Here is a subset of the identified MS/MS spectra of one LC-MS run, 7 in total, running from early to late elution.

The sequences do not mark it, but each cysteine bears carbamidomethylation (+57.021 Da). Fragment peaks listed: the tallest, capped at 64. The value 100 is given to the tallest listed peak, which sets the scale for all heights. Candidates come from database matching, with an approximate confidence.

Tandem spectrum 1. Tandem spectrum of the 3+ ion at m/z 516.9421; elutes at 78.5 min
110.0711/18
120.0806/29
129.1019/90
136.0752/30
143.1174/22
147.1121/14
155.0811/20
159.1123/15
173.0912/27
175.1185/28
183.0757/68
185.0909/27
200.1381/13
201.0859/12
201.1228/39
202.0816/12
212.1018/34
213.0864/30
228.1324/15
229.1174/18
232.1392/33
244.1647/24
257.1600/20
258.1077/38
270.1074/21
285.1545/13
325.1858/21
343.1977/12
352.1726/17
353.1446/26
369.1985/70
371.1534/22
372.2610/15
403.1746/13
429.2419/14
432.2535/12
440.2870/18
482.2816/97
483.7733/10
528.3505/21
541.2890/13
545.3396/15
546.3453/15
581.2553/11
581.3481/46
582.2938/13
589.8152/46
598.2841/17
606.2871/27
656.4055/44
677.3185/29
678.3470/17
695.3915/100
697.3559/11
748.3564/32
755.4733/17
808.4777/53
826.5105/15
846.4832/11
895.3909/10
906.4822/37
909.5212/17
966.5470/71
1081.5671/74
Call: EAGLPDGTLNVIHGR, confident
Calculated mass: 1547.8056 Da
Precursor mass error: -0.7 ppm
Intensity explained: 55%
Annotation:
110.0711/18 (imm. H)
120.0806/29 (?)
129.1019/90 (?)
136.0752/30 (?)
143.1174/22 (?)
147.1121/14 (?)
155.0811/20 (?)
159.1123/15 (?)
173.0912/27 (a2)
175.1185/28 (y1)
183.0757/68 (b2-H2O)
185.0909/27 (internal-PD-CO)
200.1381/13 (internal-LN-CO)
201.0859/12 (b2)
201.1228/39 (?)
202.0816/12 (?)
212.1018/34 (?)
213.0864/30 (internal-PD)
228.1324/15 (internal-LN)
229.1174/18 (?)
232.1392/33 (y2)
244.1647/24 (?)
257.1600/20 (?)
258.1077/38 (b3)
270.1074/21 (internal-PDG)
285.1545/13 (?)
325.1858/21 (?)
343.1977/12 (?)
352.1726/17 (y3-NH3)
353.1446/26 (?)
369.1985/70 (y3)
371.1534/22 (internal-PDGT)
372.2610/15 (?)
403.1746/13 (?)
429.2419/14 (?)
432.2535/12 (?)
440.2870/18 (internal-LNVI)
482.2816/97 (y4)
483.7733/10 (y9^2+)
528.3505/21 (?)
541.2890/13 (y10^2+)
545.3396/15 (?)
546.3453/15 (?)
581.2553/11 (?)
581.3481/46 (y5)
582.2938/13 (?)
589.8152/46 (y11^2+)
598.2841/17 (internal-PDGTLN)
606.2871/27 (?)
656.4055/44 (?)
677.3185/29 (?)
678.3470/17 (?)
695.3915/100 (y6)
697.3559/11 (?)
748.3564/32 (?)
755.4733/17 (?)
808.4777/53 (y7)
826.5105/15 (?)
846.4832/11 (?)
895.3909/10 (?)
906.4822/37 (?)
909.5212/17 (y8)
966.5470/71 (y9)
1081.5671/74 (y10)

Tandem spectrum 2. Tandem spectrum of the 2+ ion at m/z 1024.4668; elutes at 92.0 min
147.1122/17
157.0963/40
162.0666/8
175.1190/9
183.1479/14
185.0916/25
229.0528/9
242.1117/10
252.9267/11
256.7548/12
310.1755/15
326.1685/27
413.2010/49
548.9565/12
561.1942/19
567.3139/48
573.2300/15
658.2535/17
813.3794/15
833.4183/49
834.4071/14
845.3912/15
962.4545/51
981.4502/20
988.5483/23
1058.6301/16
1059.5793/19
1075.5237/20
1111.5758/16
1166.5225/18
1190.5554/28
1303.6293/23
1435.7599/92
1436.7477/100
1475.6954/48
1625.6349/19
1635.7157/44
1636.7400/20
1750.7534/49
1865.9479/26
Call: SPLDCGDIDIEHESGIYK, confident
Calculated mass: 2046.9204 Da
Precursor mass error: -0.7 ppm
Intensity explained: 50%
Annotation:
147.1122/17 (y1)
157.0963/40 (a2)
162.0666/8 (?)
175.1190/9 (?)
183.1479/14 (?)
185.0916/25 (b2)
229.0528/9 (?)
242.1117/10 (?)
252.9267/11 (?)
256.7548/12 (?)
310.1755/15 (y2)
326.1685/27 (internal-PLD)
413.2010/49 (b4)
548.9565/12 (?)
561.1942/19 (?)
567.3139/48 (y5)
573.2300/15 (b5)
658.2535/17 (?)
813.3794/15 (?)
833.4183/49 (y7)
834.4071/14 (?)
845.3912/15 (?)
962.4545/51 (y8)
981.4502/20 (?)
988.5483/23 (?)
1058.6301/16 (?)
1059.5793/19 (?)
1075.5237/20 (y9)
1111.5758/16 (?)
1166.5225/18 (?)
1190.5554/28 (y10)
1303.6293/23 (y11)
1435.7599/92 (?)
1436.7477/100 (?)
1475.6954/48 (y13)
1625.6349/19 (?)
1635.7157/44 (y14)
1636.7400/20 (?)
1750.7534/49 (y15)
1865.9479/26 (?)

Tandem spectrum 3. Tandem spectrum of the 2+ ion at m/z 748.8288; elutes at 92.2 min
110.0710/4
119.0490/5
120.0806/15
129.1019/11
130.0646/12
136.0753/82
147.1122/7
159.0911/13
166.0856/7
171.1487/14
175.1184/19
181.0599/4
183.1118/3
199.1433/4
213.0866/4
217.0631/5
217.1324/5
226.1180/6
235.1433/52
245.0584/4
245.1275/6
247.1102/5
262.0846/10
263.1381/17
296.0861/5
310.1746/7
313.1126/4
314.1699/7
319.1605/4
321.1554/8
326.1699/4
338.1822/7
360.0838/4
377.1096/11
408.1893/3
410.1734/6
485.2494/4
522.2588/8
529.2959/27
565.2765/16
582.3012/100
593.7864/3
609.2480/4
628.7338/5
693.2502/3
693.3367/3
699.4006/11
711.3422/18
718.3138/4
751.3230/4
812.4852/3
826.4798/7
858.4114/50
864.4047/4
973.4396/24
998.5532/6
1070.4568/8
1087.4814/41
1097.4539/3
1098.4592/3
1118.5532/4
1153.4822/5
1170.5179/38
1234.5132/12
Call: YVM(ox)NDFEPFYR, confident
Calculated mass: 1495.6442 Da
Precursor mass error: -0.8 ppm
Intensity explained: 70%
Annotation:
110.0710/4 (?)
119.0490/5 (?)
120.0806/15 (imm. F)
129.1019/11 (?)
130.0646/12 (?)
136.0753/82 (imm. Y)
147.1122/7 (?)
159.0911/13 (?)
166.0856/7 (?)
171.1487/14 (?)
175.1184/19 (y1)
181.0599/4 (?)
183.1118/3 (?)
199.1433/4 (?)
213.0866/4 (?)
217.0631/5 (?)
217.1324/5 (?)
226.1180/6 (?)
235.1433/52 (a2)
245.0584/4 (?)
245.1275/6 (b2-H2O)
247.1102/5 (internal-VM(ox))
262.0846/10 (internal-M(ox)N)
263.1381/17 (b2)
296.0861/5 (?)
310.1746/7 (?)
313.1126/4 (?)
314.1699/7 (?)
319.1605/4 (?)
321.1554/8 (y2-NH3)
326.1699/4 (?)
338.1822/7 (y2)
360.0838/4 (?)
377.1096/11 (internal-M(ox)ND)
408.1893/3 (internal-PFY)
410.1734/6 (b3)
485.2494/4 (y3)
522.2588/8 (?)
529.2959/27 (?)
565.2765/16 (y4-NH3)
582.3012/100 (y4)
593.7864/3 (?)
609.2480/4 (y9-NH3^2+)
628.7338/5 (?)
693.2502/3 (?)
693.3367/3 (y5-H2O)
699.4006/11 (?)
711.3422/18 (y5)
718.3138/4 (?)
751.3230/4 (?)
812.4852/3 (?)
826.4798/7 (?)
858.4114/50 (y6)
864.4047/4 (?)
973.4396/24 (y7)
998.5532/6 (?)
1070.4568/8 (y8-NH3)
1087.4814/41 (y8)
1097.4539/3 (?)
1098.4592/3 (?)
1118.5532/4 (?)
1153.4822/5 (?)
1170.5179/38 (y9-CH4SO)
1234.5132/12 (y9)

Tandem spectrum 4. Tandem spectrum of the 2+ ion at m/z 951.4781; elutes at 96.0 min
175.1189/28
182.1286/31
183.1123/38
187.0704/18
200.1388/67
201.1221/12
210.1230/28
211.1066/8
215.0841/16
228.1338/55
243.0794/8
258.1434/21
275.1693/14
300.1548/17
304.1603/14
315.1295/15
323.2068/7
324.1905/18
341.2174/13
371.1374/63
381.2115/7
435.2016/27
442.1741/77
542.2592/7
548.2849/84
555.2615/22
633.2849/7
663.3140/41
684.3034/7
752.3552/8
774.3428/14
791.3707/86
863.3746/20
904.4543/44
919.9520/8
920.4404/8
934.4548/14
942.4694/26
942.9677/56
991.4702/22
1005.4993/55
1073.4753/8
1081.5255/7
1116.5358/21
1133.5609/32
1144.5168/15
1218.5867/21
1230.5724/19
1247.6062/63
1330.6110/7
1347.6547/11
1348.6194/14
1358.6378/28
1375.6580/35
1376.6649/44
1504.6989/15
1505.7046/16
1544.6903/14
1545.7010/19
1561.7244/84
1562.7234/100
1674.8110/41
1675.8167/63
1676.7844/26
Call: QVIGEQNQTIQDLMER, fairly confident
Calculated mass: 1900.9313 Da
Precursor mass error: +5.5 ppm
Intensity explained: 73%
Annotation:
175.1189/28 (y1)
182.1286/31 (?)
183.1123/38 (?)
187.0704/18 (internal-GE)
200.1388/67 (a2)
201.1221/12 (?)
210.1230/28 (b2-H2O)
211.1066/8 (b2-NH3)
215.0841/16 (?)
228.1338/55 (b2)
243.0794/8 (?)
258.1434/21 (?)
275.1693/14 (?)
300.1548/17 (internal-IGE)
304.1603/14 (y2)
315.1295/15 (internal-GEQ)
323.2068/7 (b3-H2O)
324.1905/18 (b3-NH3)
341.2174/13 (b3)
371.1374/63 (?)
381.2115/7 (b4-NH3)
435.2016/27 (y3)
442.1741/77 (?)
542.2592/7 (?)
548.2849/84 (y4)
555.2615/22 (?)
633.2849/7 (?)
663.3140/41 (y5)
684.3034/7 (?)
752.3552/8 (b7-NH3)
774.3428/14 (y6-NH3)
791.3707/86 (y6)
863.3746/20 (?)
904.4543/44 (y7)
919.9520/8 (?)
920.4404/8 (?)
934.4548/14 (?)
942.4694/26 (parent-H2O^2+)
942.9677/56 (parent-H2O^2+ iso1)
991.4702/22 (?)
1005.4993/55 (y8)
1073.4753/8 (?)
1081.5255/7 (?)
1116.5358/21 (y9-NH3)
1133.5609/32 (y9)
1144.5168/15 (?)
1218.5867/21 (?)
1230.5724/19 (y10-NH3)
1247.6062/63 (y10)
1330.6110/7 (?)
1347.6547/11 (?)
1348.6194/14 (?)
1358.6378/28 (y11-NH3)
1375.6580/35 (y11)
1376.6649/44 (y11 iso1)
1504.6989/15 (y12)
1505.7046/16 (y12 iso1)
1544.6903/14 (y13-NH3)
1545.7010/19 (y13-NH3 iso1)
1561.7244/84 (y13)
1562.7234/100 (y13 iso1)
1674.8110/41 (y14)
1675.8167/63 (y14 iso1)
1676.7844/26 (?)

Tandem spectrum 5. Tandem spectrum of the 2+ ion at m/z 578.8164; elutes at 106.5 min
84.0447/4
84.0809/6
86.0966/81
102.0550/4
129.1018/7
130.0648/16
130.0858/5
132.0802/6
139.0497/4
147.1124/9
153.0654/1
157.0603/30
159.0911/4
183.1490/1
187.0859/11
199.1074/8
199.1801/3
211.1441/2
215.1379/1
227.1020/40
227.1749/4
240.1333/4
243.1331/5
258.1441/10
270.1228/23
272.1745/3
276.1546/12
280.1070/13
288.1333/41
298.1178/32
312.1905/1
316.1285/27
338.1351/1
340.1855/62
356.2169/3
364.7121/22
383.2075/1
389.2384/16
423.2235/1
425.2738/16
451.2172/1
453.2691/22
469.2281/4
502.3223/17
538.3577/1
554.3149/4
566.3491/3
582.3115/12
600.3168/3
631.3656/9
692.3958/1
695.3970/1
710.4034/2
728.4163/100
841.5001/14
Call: EWIPELIEK, confident
Calculated mass: 1155.6176 Da
Precursor mass error: +0.6 ppm
Intensity explained: 80%
Annotation:
84.0447/4 (imm. E-H2O)
84.0809/6 (imm. K-NH3)
86.0966/81 (imm. L/I)
102.0550/4 (a1)
129.1018/7 (y1-H2O)
130.0648/16 (?)
130.0858/5 (y1-NH3)
132.0802/6 (?)
139.0497/4 (?)
147.1124/9 (y1)
153.0654/1 (?)
157.0603/30 (?)
159.0911/4 (imm. W)
183.1490/1 (internal-IP-CO)
187.0859/11 (?)
199.1074/8 (internal-PE-CO)
199.1801/3 (internal-LI-CO)
211.1441/2 (internal-IP)
215.1379/1 (internal-EL-CO)
227.1020/40 (internal-PE)
227.1749/4 (internal-LI)
240.1333/4 (?)
243.1331/5 (internal-EL)
258.1441/10 (y2-H2O)
270.1228/23 (?)
272.1745/3 (?)
276.1546/12 (y2)
280.1070/13 (?)
288.1333/41 (a2)
298.1178/32 (b2-H2O)
312.1905/1 (?)
316.1285/27 (b2)
338.1351/1 (?)
340.1855/62 (internal-IPE)
356.2169/3 (internal-ELI)
364.7121/22 (y6^2+)
383.2075/1 (?)
389.2384/16 (y3)
423.2235/1 (?)
425.2738/16 (?)
451.2172/1 (?)
453.2691/22 (internal-IPEL)
469.2281/4 (?)
502.3223/17 (y4)
538.3577/1 (?)
554.3149/4 (?)
566.3491/3 (?)
582.3115/12 (internal-PELIE)
600.3168/3 (?)
631.3656/9 (y5)
692.3958/1 (?)
695.3970/1 (?)
710.4034/2 (y6-H2O)
728.4163/100 (y6)
841.5001/14 (y7)

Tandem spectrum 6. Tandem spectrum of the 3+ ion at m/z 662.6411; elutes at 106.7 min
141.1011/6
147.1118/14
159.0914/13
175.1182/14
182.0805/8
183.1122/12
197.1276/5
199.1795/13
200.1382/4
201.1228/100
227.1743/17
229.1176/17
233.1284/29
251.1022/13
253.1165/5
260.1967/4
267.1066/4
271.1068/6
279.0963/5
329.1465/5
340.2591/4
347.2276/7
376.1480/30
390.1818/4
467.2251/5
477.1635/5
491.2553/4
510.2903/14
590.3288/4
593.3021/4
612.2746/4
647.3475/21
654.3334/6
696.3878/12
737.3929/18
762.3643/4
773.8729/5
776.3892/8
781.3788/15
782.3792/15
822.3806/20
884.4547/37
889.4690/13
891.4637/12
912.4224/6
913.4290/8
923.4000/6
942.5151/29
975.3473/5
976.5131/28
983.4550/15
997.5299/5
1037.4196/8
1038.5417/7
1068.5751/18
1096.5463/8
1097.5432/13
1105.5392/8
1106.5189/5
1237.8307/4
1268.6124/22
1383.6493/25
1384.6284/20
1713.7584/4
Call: DLNPYDYESIEHYSLK, confident
Calculated mass: 1984.9054 Da
Precursor mass error: -2.0 ppm
Intensity explained: 41%
Annotation:
141.1011/6 (?)
147.1118/14 (y1)
159.0914/13 (?)
175.1182/14 (?)
182.0805/8 (?)
183.1122/12 (?)
197.1276/5 (?)
199.1795/13 (?)
200.1382/4 (?)
201.1228/100 (a2)
227.1743/17 (?)
229.1176/17 (b2)
233.1284/29 (?)
251.1022/13 (?)
253.1165/5 (?)
260.1967/4 (y2)
267.1066/4 (?)
271.1068/6 (?)
279.0963/5 (?)
329.1465/5 (?)
340.2591/4 (?)
347.2276/7 (y3)
376.1480/30 (internal-PYD)
390.1818/4 (?)
467.2251/5 (internal-SIEH)
477.1635/5 (?)
491.2553/4 (?)
510.2903/14 (y4)
590.3288/4 (?)
593.3021/4 (?)
612.2746/4 (?)
647.3475/21 (y5)
654.3334/6 (?)
696.3878/12 (?)
737.3929/18 (?)
762.3643/4 (?)
773.8729/5 (?)
776.3892/8 (y6)
781.3788/15 (?)
782.3792/15 (?)
822.3806/20 (y13^2+)
884.4547/37 (?)
889.4690/13 (y7)
891.4637/12 (?)
912.4224/6 (?)
913.4290/8 (?)
923.4000/6 (?)
942.5151/29 (?)
975.3473/5 (?)
976.5131/28 (y8)
983.4550/15 (?)
997.5299/5 (?)
1037.4196/8 (?)
1038.5417/7 (?)
1068.5751/18 (?)
1096.5463/8 (?)
1097.5432/13 (?)
1105.5392/8 (y9)
1106.5189/5 (?)
1237.8307/4 (?)
1268.6124/22 (y10)
1383.6493/25 (y11)
1384.6284/20 (?)
1713.7584/4 (?)

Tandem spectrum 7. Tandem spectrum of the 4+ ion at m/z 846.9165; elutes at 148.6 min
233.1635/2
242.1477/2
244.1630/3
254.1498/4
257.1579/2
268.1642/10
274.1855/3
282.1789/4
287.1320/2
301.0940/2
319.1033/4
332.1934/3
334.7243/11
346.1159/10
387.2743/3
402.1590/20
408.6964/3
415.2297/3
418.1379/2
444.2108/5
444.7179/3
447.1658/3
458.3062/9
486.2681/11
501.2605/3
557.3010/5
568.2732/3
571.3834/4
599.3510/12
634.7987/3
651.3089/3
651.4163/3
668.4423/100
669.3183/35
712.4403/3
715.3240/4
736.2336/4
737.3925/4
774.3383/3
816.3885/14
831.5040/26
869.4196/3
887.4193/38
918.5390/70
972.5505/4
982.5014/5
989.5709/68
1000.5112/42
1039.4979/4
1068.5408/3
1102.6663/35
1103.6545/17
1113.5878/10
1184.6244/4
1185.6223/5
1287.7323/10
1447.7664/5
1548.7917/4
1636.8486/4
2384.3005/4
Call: TGGADPGIFALLACGTCSSTCGQLASYPLALVR, confident
Calculated mass: 3383.6312 Da
Precursor mass error: +1.7 ppm
Intensity explained: 87%
Annotation:
233.1635/2 (?)
242.1477/2 (internal-QL)
244.1630/3 (?)
254.1498/4 (?)
257.1579/2 (y2-NH3)
268.1642/10 (internal-PGI)
274.1855/3 (y2)
282.1789/4 (internal-PLA)
287.1320/2 (b4)
301.0940/2 (internal-CGT-H2O)
319.1033/4 (internal-CGT)
332.1934/3 (internal-IFA)
334.7243/11 (y6^2+)
346.1159/10 (internal-CGQ)
387.2743/3 (y3)
402.1590/20 (b5)
408.6964/3 (?)
415.2297/3 (internal-PGIF)
418.1379/2 (?)
444.2108/5 (?)
444.7179/3 (?)
447.1658/3 (internal-TCGQ)
458.3062/9 (y4)
486.2681/11 (internal-PGIFA)
501.2605/3 (?)
557.3010/5 (?)
568.2732/3 (?)
571.3834/4 (y5)
599.3510/12 (internal-PGIFAL)
634.7987/3 (?)
651.3089/3 (b8-H2O)
651.4163/3 (y6-NH3)
668.4423/100 (y6)
669.3183/35 (b8)
712.4403/3 (?)
715.3240/4 (?)
736.2336/4 (?)
737.3925/4 (?)
774.3383/3 (?)
816.3885/14 (b9)
831.5040/26 (y7)
869.4196/3 (b10-H2O)
887.4193/38 (b10)
918.5390/70 (y8)
972.5505/4 (y9-NH3)
982.5014/5 (b11-H2O)
989.5709/68 (y9)
1000.5112/42 (b11)
1039.4979/4 (?)
1068.5408/3 (?)
1102.6663/35 (y10)
1103.6545/17 (?)
1113.5878/10 (b12)
1184.6244/4 (b13)
1185.6223/5 (b13 iso1)
1287.7323/10 (y12)
1447.7664/5 (y13)
1548.7917/4 (?)
1636.8486/4 (?)
2384.3005/4 (?)

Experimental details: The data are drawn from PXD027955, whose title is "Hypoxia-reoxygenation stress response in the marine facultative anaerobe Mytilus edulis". The sample was prepared from Mytilus edulis. Recorded for this sample: material: digestive gland mitochondria; extract: phosphoprotein enrichment; treatment: normoxic control. The protease here was trypsin. Acquisition was done on Q Exactive.